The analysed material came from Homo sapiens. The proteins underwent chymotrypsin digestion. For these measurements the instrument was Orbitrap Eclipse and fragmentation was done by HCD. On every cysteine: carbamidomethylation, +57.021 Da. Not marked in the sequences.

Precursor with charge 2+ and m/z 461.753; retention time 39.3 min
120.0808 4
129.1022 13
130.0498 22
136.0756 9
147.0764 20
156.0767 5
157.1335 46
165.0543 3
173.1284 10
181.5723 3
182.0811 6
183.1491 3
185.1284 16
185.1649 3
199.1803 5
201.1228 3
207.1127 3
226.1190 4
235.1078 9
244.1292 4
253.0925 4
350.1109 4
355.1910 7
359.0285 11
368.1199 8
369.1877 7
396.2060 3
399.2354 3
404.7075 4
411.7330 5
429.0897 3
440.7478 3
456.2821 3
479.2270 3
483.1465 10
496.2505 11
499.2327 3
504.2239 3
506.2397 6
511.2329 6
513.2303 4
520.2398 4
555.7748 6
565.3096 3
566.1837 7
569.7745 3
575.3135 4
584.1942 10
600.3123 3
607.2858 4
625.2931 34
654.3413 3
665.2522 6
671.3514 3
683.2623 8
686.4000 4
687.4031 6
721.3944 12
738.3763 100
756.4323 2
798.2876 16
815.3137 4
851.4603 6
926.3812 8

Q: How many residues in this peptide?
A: 8 residues in total.

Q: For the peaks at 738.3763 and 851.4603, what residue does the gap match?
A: The gap amounts to 113.0840; the matching residue is leucine or isoleucine (L/I) at residue mass 113.0841.

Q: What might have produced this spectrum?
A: ALLERTGY
P(correct): 99%

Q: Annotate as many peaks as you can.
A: y1 at 182.0811, y4 at 496.2505, y5 at 625.2931, y6 at 738.3763, y7 at 851.4603, b2 at 185.1284, y4-NH3 at 479.2270, y5-H2O at 607.2858, a2 at 157.1335, int(LER) at 399.2354, immonium Y at 136.0756